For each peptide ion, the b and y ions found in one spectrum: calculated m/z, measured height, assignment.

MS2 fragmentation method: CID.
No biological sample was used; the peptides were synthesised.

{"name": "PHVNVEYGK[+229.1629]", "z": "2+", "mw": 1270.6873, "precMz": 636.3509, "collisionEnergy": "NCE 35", "mz": [725.40,938.51,235.12,596.36,1037.58,587.82,433.30,547.30,676.34,824.47,839.40,334.19,376.28,448.23,519.30,896.43,420.21], "int": [100.0,77.0,74.0,68.0,66.0,60.0,52.0,48.0,29.0,27.0,22.0,20.0,17.0,13.0,12.0,9.0,2.0], "annotation": ["y4","y6","b2","y3","y7","y8^2+","y2","b5","b6","y5","b7","b3","y1","b4","y7^2+","b8","b7^2+"]}

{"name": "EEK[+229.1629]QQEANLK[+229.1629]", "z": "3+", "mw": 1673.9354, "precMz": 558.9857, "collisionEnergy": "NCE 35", "mz": [376.28,603.40,536.78,650.34,489.36,674.44,501.26,803.48,436.74,744.41,466.27,593.80,372.71,616.35,708.93,530.30,872.47,308.68,402.24,259.09,302.21,337.72,931.54,245.18,773.45], "int": [100.0,60.0,52.0,49.0,43.0,42.0,35.0,18.0,15.0,12.0,11.0,10.0,9.0,9.0,9.0,6.0,5.0,4.0,4.0,3.0,2.0,2.0,2.0,1.0,1.0], "annotation": ["y1","y3","b7^2+","b9^2+","y2","y4","b6^2+","y5","b5^2+","b4","y6^2+","b8^2+","b4^2+","b3","y8^2+","y7^2+","b5","b3^2+","y5^2+","b2","y3^2+","y4^2+","y6","y2^2+","y9^2+"]}

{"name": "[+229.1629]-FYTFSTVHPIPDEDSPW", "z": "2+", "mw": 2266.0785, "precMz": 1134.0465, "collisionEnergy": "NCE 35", "mz": [1212.63,939.96,845.33,1075.57,1422.76,1055.47,983.48,711.88,817.92,958.42,976.50,1192.53,1032.00,606.82,641.35,875.45,788.42,1309.68,882.45,655.34,540.30,1291.60,1479.68,377.24,1392.64,1890.85,760.41,945.93,1626.74,1634.84,1727.79,1878.91,1965.94,389.18,633.25,813.88,864.40], "int": [100.0,94.0,69.0,66.0,64.0,54.0,41.0,36.0,31.0,28.0,27.0,24.0,18.0,16.0,12.0,12.0,10.0,9.0,8.0,6.0,5.0,5.0,5.0,4.0,4.0,4.0,3.0,3.0,3.0,3.0,3.0,3.0,3.0,2.0,2.0,1.0,1.0], "annotation": ["b8","b14^2+","y7","b7","b10","y9","b15^2+","b10^2+","b12^2+","y8","b6","y10","b16^2+","b8^2+","b3","b5","b4","b9","b13^2+","b9^2+","b2","y11","y13","b1","y12","y16","b11^2+","y16^2+","y14","b12","y15","b14","b15","y3","y5","y14^2+","y15^2+"]}

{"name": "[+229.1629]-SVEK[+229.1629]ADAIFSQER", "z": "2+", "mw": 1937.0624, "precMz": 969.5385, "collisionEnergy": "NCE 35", "mz": [850.44,1088.64,882.48,902.57,697.39,544.82,666.32,1763.96,710.42,811.44,1036.51,545.31,779.40,1159.67,1272.76,1393.76,1419.82,580.34,636.88,753.93,761.91,817.96,1506.86,519.25,1522.81,1621.87], "int": [100.0,94.6,24.3,18.9,16.2,13.5,13.5,13.5,10.8,10.8,10.8,8.1,8.1,8.1,8.1,8.1,8.1,5.4,5.4,5.4,5.4,5.4,5.4,2.7,2.7,2.7], "annotation": ["y7","b6","b12^2+","b4","y10^2+","b6^2+","y5","b12","b9^2+","y12^2+","y9","b3","y6","b7","b8","y10","b9","b7^2+","b8^2+","b10^2+","y11^2+","b11^2+","b10","y4","y11","y12"]}

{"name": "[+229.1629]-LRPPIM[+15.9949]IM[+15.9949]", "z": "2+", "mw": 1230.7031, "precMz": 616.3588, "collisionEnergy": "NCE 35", "mz": [533.84,499.36,477.29,733.36,953.58,889.46,1066.66,445.24,279.14,539.26,806.54,343.25,426.17,403.78,596.41,636.31], "int": [100.0,36.5,35.1,32.4,17.6,14.9,14.9,13.5,12.2,12.2,12.2,10.8,6.8,5.4,2.7,1.4], "annotation": ["b7^2+","b2","b6^2+","y6","b6","y7","b7","y7^2+","y2","y4","b5","b1","y3","b5^2+","b3","y5"]}

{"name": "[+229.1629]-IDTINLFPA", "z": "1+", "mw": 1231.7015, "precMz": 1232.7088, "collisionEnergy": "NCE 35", "mz": [1046.61,899.54,786.46,672.41,1143.66,458.28,559.33], "int": [100.0,34.0,11.0,5.0,4.0,3.0,2.0], "annotation": ["b7","b6","b5","b4","b8","b2","b3"]}

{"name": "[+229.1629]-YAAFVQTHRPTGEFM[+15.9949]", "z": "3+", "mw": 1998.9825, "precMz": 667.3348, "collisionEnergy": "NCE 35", "mz": [844.44,917.98,652.36,682.38,697.29,781.44,909.50,853.39,313.12,751.41,1091.49,990.45,535.31,1010.55,495.73,546.25,574.31,779.92,464.27,610.28,1219.55,393.23,499.19,659.81,600.23,700.89], "int": [100.0,81.0,68.0,32.0,21.0,21.0,17.0,16.0,13.0,11.0,11.0,10.0,9.0,8.0,7.0,7.0,7.0,5.0,4.0,3.0,3.0,2.0,2.0,2.0,1.0,1.0], "annotation": ["b13^2+","b14^2+","b9^2+","b4","y6","b5","b6","y7","y2","b11^2+","y9","y8","b3","b7","y8^2+","y9^2+","b8^2+","b12^2+","b2","y10^2+","y10","b1","y4","y11^2+","y5","b10^2+"]}

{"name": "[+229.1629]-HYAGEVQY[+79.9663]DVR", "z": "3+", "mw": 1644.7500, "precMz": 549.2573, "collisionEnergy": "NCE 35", "mz": [686.79,394.20,443.73,274.19,430.19,760.30,523.22,632.24,507.76,530.29,787.39,601.33,380.65,494.71,859.37,886.46,301.17,175.12,367.23,629.28,658.35,329.68,265.65,640.27,736.33,1045.44,389.21,558.74,195.11,316.63], "int": [100.0,98.0,95.0,76.0,57.0,55.0,52.0,49.0,41.0,41.0,41.0,32.0,31.0,24.0,23.0,21.0,18.0,17.0,15.0,15.0,14.0,12.0,10.0,10.0,10.0,9.0,6.0,6.0,1.0,1.0], "annotation": ["b9^2+","b5^2+","b6^2+","y2","y6^2+","y5","y8^2+","y4","b7^2+","b2","b5","b3","y5^2+","y7^2+","y6","b6","b3^2+","y1","b1","b8^2+","b4","b4^2+","b2^2+","y10^2+","b10^2+","y8","y3","y9^2+","y3^2+","y4^2+"]}

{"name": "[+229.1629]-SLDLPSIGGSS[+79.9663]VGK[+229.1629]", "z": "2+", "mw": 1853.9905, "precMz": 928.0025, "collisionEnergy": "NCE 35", "mz": [900.44,545.31,658.40,376.28,1100.56,843.42,842.48,955.57,1310.69,433.30,532.37,1197.61,713.36,755.45,1013.52,430.29,786.40,1012.59,1069.61,1479.73,317.20,699.36,1156.64,769.91,1425.72], "int": [100.0,38.0,20.0,12.0,12.0,10.0,8.0,7.0,7.0,6.0,6.0,6.0,4.0,4.0,4.0,3.0,3.0,3.0,3.0,3.0,2.0,2.0,2.0,1.0,1.0], "annotation": ["y7","b3","b4","y1","y9","y6","b6","b7","y11","y2","y3","y10","y12^2+","b5","y8","b2","y5","b8","b9","b13","b1","y4","b10","y13^2+","y12"]}

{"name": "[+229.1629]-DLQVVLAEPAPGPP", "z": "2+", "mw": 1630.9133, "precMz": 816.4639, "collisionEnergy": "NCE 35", "mz": [1265.73,784.48,367.20,1097.64,968.60,535.29,685.41,735.37,664.33,458.28,345.20,848.45,897.56,1419.80,947.52,1174.65,1046.59,1194.69,1287.73,586.34], "int": [100.0,75.0,71.4,71.4,35.7,32.1,25.0,23.2,21.4,17.9,12.5,12.5,12.5,10.7,8.9,5.4,3.6,3.6,3.6,1.8], "annotation": ["b10","b5","y4","b8","b7","y6","b4","y8","y7","b2","b1","y9","b6","b12","y10","y12","y11","b9","y13","b3"]}

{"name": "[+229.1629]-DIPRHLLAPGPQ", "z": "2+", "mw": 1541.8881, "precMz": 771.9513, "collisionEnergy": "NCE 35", "mz": [1145.70,398.20,1085.62,1074.66,345.20,573.35,1198.71,698.92,650.39,244.13,458.28,469.24,537.83,621.88,301.15,961.58,711.44,1299.77,481.29,832.47,695.41,848.49,599.86,988.57,543.31], "int": [100.0,53.0,36.0,31.0,30.0,30.0,24.0,21.0,20.0,16.0,15.0,13.0,9.0,9.0,8.0,8.0,7.0,6.0,5.0,5.0,4.0,4.0,3.0,2.0,1.0], "annotation": ["b8","y4","y10","b7","b1","b8^2+","y11","b11^2+","b10^2+","y2","b2","y5","b7^2+","b9^2+","y3","b6","b4","b10","b6^2+","y8","y7","b5","y11^2+","y9","y10^2+"]}